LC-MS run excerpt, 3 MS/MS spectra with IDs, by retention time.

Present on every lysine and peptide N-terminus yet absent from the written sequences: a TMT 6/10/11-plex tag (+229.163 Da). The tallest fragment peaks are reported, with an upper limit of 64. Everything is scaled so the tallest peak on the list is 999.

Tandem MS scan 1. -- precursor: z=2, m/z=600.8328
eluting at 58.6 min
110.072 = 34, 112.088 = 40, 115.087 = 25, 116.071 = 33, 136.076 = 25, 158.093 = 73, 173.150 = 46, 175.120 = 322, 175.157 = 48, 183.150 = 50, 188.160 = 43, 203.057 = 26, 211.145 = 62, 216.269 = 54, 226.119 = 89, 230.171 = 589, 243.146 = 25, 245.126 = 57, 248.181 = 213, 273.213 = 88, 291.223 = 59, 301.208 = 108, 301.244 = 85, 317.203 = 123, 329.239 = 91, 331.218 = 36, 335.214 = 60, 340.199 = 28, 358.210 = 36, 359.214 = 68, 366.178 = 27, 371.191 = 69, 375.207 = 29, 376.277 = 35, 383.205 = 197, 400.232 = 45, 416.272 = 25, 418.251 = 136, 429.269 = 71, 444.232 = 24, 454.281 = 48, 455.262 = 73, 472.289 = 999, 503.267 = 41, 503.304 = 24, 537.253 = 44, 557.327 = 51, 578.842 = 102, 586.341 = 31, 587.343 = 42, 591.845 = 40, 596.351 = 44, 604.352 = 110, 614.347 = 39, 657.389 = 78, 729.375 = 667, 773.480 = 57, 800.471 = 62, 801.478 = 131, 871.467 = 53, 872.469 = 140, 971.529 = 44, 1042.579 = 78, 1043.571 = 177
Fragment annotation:
112.088  Imm-R-NH3
158.093  y(1)-NH3
175.120  y(1)
183.150  PL-CO internal
211.145  PL internal
230.171  cleaved tag
245.126  y(2)-NH3
273.213  a(1)
301.208  b(1)
358.210  y(3)-NH3
429.269  b(2)
454.281  y(4)-H2O
455.262  y(4)-NH3
472.289  y(4)
557.327  b(3)
614.347  b(4)
729.375  b(5)
Best candidate: AQQGDPLSR
Assignment confidence: 99%
Molecular formula: C47[13C]4H86N15[15N]O17

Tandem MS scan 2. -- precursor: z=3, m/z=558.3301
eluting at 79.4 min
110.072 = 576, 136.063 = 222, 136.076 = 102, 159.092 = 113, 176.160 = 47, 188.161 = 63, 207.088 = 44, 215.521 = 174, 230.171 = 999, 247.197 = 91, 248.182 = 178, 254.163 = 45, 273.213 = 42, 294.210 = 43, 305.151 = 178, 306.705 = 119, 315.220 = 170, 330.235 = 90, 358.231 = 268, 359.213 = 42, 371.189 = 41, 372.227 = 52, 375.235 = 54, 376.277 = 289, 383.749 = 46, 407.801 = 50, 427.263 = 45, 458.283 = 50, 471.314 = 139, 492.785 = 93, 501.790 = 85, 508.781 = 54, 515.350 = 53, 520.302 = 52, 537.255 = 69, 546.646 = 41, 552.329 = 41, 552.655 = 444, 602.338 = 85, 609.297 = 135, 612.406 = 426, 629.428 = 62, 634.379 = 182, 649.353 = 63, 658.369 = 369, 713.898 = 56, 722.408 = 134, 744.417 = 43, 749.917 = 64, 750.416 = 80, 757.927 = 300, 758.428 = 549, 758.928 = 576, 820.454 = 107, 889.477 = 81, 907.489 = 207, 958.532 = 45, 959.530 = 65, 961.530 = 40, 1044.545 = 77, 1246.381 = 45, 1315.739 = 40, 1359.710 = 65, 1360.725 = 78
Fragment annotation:
110.072  Imm-H
136.076  Imm-Y
159.092  Imm-W
230.171  cleaved tag
254.163  PR internal
306.705  y(3)-NH3++
315.220  y(3)++
330.235  a(1)
358.231  b(1)
375.235  y(4)-NH3++
376.277  y(1)
383.749  y(4)++
427.263  y(5)++
471.314  b(2)
515.350  y(2)-NH3
520.302  y(6)++
552.329  parent-H2O+++
552.655  parent-NH3+++
612.406  y(3)-NH3
629.428  y(3)
634.379  b(3)
649.353  b(8)++
658.369  y(8)++
820.454  b(4)
889.477  b(5)-H2O
907.489  b(5)
1044.545  b(6)
1315.739  y(8)
Best candidate: QLYWSHPRK
Assignment confidence: 99%
Molecular formula: C73[13C]8H123N19[15N]2O17

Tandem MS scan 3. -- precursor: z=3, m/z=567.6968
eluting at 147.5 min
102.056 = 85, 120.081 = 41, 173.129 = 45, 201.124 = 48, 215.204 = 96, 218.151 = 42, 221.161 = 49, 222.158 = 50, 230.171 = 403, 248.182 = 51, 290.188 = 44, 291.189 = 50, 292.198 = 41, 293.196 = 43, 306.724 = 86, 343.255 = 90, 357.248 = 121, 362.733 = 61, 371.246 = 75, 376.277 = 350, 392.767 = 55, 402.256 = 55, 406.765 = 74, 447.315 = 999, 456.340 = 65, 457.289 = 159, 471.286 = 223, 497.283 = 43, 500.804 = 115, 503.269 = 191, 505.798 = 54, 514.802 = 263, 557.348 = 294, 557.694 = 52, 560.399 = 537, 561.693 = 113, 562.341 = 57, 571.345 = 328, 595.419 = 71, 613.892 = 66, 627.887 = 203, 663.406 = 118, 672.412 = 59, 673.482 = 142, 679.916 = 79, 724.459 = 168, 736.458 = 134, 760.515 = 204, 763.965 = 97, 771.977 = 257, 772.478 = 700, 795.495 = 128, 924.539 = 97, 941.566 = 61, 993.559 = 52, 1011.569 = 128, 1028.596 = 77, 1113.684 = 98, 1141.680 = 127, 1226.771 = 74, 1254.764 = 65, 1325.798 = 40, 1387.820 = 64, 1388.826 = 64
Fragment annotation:
102.056  Imm-E
173.129  SL-CO internal
201.124  SL internal
230.171  cleaved tag
306.724  b(3)++
343.255  b(1)
362.733  b(4)-NH3++
371.246  b(4)++
376.277  y(1)
406.765  b(5)++
447.315  y(2)
456.340  b(2)
471.286  b(6)++
505.798  b(7)-H2O++
514.802  b(7)++
560.399  y(3)
561.693  parent-H2O+++
562.341  b(8)-H2O++
571.345  b(8)++
595.419  b(3)-NH3
627.887  b(9)++
663.406  b(10)++
673.482  y(4)
679.916  y(10)++
724.459  b(4)-NH3
760.515  y(5)
795.495  b(5)-NH3
924.539  b(6)-NH3
941.566  b(6)
1011.569  b(7)-NH3
1028.596  b(7)
1113.684  a(8)
1141.680  b(8)
1226.771  a(9)
1254.764  b(9)
1325.798  b(10)
Best candidate: LLREAESLIAK
Assignment confidence: 99%
Molecular formula: C71[13C]8H139N17[15N]2O21

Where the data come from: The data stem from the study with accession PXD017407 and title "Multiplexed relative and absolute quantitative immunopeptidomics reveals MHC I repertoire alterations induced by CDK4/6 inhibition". Material from Homo sapiens was analysed. Experimental condition: strain: SK-MEL-28; material: cultured cells; extract: MHC class I immunoprecipitated peptides. Digested with trypsin. The fragmentation method was HCD, and the measurements were made on Q Exactive HF.